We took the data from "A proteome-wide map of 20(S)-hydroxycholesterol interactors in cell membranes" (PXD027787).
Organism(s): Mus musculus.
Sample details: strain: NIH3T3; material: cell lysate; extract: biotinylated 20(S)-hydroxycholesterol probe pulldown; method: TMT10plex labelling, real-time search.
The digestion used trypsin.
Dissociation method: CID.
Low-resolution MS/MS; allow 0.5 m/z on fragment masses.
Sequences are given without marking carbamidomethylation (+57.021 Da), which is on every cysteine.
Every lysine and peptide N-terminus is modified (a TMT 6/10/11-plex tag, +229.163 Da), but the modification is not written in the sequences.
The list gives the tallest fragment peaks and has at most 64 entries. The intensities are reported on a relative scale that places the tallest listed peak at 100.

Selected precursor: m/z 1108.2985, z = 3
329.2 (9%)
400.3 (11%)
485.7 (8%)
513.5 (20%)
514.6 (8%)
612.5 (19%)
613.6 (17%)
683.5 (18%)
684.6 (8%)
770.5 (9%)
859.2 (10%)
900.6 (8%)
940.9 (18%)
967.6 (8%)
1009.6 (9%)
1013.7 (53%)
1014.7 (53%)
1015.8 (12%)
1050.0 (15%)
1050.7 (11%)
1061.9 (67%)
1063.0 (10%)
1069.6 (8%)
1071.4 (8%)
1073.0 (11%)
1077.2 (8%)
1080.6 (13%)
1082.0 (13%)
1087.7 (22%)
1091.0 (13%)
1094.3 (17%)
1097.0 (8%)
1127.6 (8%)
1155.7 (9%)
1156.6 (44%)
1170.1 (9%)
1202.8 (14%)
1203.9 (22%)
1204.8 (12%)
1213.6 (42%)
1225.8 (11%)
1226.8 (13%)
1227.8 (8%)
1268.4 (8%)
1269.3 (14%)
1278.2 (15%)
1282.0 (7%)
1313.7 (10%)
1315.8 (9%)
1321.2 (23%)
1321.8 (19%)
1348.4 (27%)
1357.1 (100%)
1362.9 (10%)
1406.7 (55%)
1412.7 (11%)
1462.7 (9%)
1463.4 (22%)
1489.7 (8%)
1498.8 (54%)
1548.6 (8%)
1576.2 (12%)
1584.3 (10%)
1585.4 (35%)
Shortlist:
1. VALVASESTDLETVALLRPDGSAVVVVLNR (confidence 90%)
Mods: only the fixed ones
Theoretical neutral mass: 3321.8711 Da
Mass error: +0.8 ppm
Explained intensity: 26%
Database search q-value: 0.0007
Protein: Lysosomal acid glucosylceramidase (Gba1, P17439)
Position in protein: 452-481
Protein's organism: Mus musculus
Order not fixed by the main ion series: E7-T9, E12-R18, P19-D20, G21-R30
Marked peaks: 1013.7 = y10 | 1225.8 = y12 | 1321.2 = y25^2 | 1462.7 = y28^2 | 329.2 = b1 | 400.3 = b2 | 513.5 = b3 | 612.5 = b4 | 683.5 = b5 | 770.5 = b6 | 1087.7 = b9 | 1202.8 = b10 | 1315.8 = b11 | 1050.0 = b18^2 | 1155.7 = b20^2 | 1203.9 = y23-18^2 | 1268.4 = y24-18^2 | 1069.6 = b9-18 | 514.6 = b3 13C | 684.6 = b5 13C